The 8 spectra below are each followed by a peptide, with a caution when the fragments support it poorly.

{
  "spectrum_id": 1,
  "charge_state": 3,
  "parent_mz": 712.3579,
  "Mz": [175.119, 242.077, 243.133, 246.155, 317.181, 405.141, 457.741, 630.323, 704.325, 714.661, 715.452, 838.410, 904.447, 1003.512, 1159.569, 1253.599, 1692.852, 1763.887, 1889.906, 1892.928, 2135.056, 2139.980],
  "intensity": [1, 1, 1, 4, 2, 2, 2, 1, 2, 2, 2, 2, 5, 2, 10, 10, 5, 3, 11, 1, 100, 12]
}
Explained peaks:
175.12: y1 +R
246.16: y2 +A
630.32: y6
457.74: y9 2+ +AGR
1692.85: y17
1763.89: y18 +A
1892.93: y19 +E
243.13: b2 +LE
1889.91: b19
838.41: y17-NH3 2+
2135.06: precursor
Peptide call: LEEAPGGQGRPEAGRPASEAR
Est. probability: 90%
Lower-ranked matches: none

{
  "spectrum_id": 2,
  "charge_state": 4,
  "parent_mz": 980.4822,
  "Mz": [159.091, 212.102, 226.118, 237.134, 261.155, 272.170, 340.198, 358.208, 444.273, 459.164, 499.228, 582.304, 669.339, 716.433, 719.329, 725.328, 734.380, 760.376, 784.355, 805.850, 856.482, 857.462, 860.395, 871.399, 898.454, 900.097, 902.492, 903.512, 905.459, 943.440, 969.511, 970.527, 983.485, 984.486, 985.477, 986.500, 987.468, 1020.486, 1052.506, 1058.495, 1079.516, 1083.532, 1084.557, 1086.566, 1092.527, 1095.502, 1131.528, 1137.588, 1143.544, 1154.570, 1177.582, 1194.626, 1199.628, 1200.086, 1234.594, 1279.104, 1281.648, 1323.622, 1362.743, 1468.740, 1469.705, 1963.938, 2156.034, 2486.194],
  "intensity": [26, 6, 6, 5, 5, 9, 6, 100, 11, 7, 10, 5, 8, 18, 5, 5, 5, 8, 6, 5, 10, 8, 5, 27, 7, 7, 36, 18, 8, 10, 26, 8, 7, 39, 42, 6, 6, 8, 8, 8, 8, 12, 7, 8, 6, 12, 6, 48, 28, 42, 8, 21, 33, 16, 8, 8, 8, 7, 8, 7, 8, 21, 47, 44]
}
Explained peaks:
261.16: y2 +NK
358.21: y3 +P
969.51: y8
1137.59: y10 +PA
1194.63: y11 +G
1281.65: y12 +S
734.38: y13 2+ +W
1279.10: y23 2+
716.43: b6
902.49: b8 +GE
1086.57: b10 +PS
1362.74: b12 +IY
340.20: y3-H2O
1177.58: y11-NH3
226.12: internal-GPA
499.23: internal-PQC[+57.0215]I
159.09: immonium W
Peptide call: KVFELVGEPSIYC[+57.0215]TSNDDQVGIWSGPAPQC[+57.0215]IIPNK
Est. probability: 90%
Lower-ranked matches: none

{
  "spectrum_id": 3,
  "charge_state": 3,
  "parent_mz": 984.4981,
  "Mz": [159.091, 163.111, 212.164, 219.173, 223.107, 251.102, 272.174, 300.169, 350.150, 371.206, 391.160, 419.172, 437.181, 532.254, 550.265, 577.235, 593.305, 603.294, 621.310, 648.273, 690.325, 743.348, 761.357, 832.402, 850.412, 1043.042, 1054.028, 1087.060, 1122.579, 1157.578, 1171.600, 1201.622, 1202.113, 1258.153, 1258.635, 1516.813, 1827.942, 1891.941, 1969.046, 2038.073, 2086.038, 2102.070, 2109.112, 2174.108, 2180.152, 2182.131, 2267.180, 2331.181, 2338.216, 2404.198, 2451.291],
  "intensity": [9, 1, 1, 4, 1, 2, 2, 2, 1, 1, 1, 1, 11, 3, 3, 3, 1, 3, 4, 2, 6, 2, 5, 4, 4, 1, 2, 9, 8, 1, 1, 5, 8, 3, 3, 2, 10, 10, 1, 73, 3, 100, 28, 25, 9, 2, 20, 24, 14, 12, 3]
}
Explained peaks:
1516.81: y13
1891.94: y16 +PMM[+15.9949]
2102.07: y18 +PL
1087.06: y19 2+ +A
1122.58: y20 2+ +A
1201.62: y22 2+ +AS
1258.15: y23 2+ +L
251.10: b2 +SY
437.18: b3 +W
550.27: b4 +L
621.31: b5 +A
850.41: b8 +SAA
2331.18: b21
1827.94: y16-CH4SO
2038.07: y18-CH4SO
1043.04: y18-NH3 2+
2109.11: y19-CH4SO
2180.15: y20-CH4SO
2267.18: y21-CH4SO
2338.22: y22-CH4SO
2451.29: y23-CH4SO
419.17: b3-H2O
532.25: b4-H2O
603.29: b5-H2O
690.33: b6-H2O
761.36: b7-H2O
832.40: b8-H2O
223.11: a2
593.31: a5
272.17: internal-WL-CO
300.17: internal-WL
350.15: internal-YW
371.21: internal-WLA
159.09: immonium W
1202.11: y22 2+ isotope
Peptide call: SYWLASAAPLPMM[+15.9949]PLSEEAIRPYVSR
Est. probability: 45%
Lower-ranked matches: SYWLASAAPLPM[+15.9949]MPLSEEAIRPYVSR [45%]
The doubt is over which residue is modified.

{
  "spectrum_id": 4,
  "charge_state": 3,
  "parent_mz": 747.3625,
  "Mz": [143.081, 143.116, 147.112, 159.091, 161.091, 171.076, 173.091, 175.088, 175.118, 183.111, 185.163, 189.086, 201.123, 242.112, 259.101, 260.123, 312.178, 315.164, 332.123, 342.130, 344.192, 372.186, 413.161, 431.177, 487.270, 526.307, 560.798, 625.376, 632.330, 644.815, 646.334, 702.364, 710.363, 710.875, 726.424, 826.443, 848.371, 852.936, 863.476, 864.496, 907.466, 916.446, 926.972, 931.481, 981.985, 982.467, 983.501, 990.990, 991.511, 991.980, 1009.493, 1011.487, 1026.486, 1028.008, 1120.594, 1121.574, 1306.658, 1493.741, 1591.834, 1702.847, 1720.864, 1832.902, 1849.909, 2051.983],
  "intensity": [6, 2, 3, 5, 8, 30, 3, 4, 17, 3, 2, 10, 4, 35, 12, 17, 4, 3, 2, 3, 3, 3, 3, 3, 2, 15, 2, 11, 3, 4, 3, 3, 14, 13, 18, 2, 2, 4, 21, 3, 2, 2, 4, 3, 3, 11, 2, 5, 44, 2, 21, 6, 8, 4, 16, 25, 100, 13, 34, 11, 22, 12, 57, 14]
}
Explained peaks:
175.12: y1 +R
312.18: y2 +H
526.31: y4 +TL
625.38: y5 +V
726.42: y6 +T
863.48: y7 +H
1120.59: y9 +EQ
560.80: y9 2+
1306.66: y10 +W
1591.83: y13 +TAI
1720.86: y14 +E
1849.91: y15 +E
990.99: y16 2+ +M
2051.98: y17 +A
1026.49: y17 2+
189.09: b2 +ST
260.12: b3 +A
487.27: y8-H2O 2+
1702.85: y14-H2O
1832.90: y15-NH3
916.45: y15-H2O 2+
981.99: y16-H2O 2+
982.47: y16-NH3 2+
171.08: b2-H2O
242.11: b3-H2O
161.09: a2
173.09: internal-TA
183.11: internal-TV-H2O
201.12: internal-TV
431.18: internal-EETA
159.09: immonium W
Peptide call: STAMEETAIWEQHTVTLHR
Est. probability: 99%
Lower-ranked matches: none

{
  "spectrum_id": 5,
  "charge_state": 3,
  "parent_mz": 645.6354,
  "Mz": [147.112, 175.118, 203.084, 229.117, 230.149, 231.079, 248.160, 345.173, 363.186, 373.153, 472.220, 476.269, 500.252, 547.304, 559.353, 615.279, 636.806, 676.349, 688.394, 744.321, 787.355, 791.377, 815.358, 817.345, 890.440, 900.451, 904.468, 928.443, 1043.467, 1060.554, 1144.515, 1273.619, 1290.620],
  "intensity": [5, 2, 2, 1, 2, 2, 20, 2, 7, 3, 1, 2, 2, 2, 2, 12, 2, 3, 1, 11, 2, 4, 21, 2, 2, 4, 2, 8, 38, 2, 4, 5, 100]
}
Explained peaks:
175.12: y1 +R
559.35: y5
688.39: y6 +E
904.47: y8 +SE
815.36: b16-H2O 2+
Peptide call: GVPGHSM[+15.9949]EGYSEEASLLR
Est. probability: 60%
Lower-ranked matches: other [40%]

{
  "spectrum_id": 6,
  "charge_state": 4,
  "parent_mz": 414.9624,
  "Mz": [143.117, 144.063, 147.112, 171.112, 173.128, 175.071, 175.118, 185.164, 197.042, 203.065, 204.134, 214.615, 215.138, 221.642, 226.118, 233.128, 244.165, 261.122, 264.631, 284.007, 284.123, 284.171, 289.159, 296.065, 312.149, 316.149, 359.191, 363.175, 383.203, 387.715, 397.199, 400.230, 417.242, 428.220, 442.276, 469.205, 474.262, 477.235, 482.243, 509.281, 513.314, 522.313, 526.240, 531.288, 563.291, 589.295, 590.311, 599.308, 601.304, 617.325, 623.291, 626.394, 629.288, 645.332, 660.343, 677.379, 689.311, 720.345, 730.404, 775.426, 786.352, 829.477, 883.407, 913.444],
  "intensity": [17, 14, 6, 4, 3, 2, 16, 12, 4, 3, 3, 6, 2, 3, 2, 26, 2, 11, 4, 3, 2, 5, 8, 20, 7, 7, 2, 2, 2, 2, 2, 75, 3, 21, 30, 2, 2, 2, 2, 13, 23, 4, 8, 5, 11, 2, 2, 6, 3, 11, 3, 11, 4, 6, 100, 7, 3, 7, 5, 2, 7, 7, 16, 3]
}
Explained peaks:
147.11: y1 +K
284.17: y2 +H
509.28: y4 +PQ
387.72: y7 2+ +PPA
261.12: b2 +YP
526.24: b4 +QH
786.35: b6 +YP
883.41: b7 +P
563.29: y5-NH3
660.34: y6-NH3
233.13: a2
363.18: internal-PQH
623.29: internal-PQHYP
720.35: internal-PQHYPP
Peptide call: YPQHYPPPPAPQHK
Est. probability: 99%
Lower-ranked matches: none

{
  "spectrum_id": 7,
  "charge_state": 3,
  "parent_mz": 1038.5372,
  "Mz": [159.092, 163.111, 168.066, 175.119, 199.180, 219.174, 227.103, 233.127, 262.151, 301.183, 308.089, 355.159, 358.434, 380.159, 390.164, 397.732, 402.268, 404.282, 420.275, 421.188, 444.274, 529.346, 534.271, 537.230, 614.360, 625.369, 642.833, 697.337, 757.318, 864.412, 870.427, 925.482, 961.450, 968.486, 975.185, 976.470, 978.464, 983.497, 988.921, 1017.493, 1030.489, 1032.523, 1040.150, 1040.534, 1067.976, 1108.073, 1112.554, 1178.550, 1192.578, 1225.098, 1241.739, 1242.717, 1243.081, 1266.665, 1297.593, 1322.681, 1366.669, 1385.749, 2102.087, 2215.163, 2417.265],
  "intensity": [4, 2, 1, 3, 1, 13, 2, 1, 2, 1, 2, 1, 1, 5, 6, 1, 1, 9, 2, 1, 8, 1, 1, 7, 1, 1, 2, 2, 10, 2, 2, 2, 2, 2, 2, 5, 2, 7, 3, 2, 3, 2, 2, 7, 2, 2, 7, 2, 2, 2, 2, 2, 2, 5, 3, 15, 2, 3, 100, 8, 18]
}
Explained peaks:
175.12: y1 +R
529.35: y5
1241.74: y12
2102.09: y20
2215.16: y21 +I
1108.07: y21 2+
2417.27: y23 +TT
697.34: b5
1366.67: b11
380.16: b3-H2O
1032.52: precursor-H2O 3+
227.10: internal-PE
355.16: internal-PEQ
421.19: internal-SFW
534.27: internal-SFWL
159.09: immonium W
Peptide call: YSFWLTTIPEQSFQGSPSADTLKAGLIR
Est. probability: 90%
Lower-ranked matches: none

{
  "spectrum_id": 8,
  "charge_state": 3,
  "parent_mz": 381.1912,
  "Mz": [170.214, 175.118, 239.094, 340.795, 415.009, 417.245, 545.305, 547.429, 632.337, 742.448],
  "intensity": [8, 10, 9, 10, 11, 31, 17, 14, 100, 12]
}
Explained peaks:
175.12: y1 +R
417.25: y3 +IE
545.31: y4 +Q
632.34: y5 +S
Peptide call: NSPGPGSQIER
Est. probability: 90%
Lower-ranked matches: none

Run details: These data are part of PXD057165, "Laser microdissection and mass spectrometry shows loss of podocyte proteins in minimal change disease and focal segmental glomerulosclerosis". Source species: Homo sapiens. Protease: trypsin. Spectra were acquired on Q Exactive.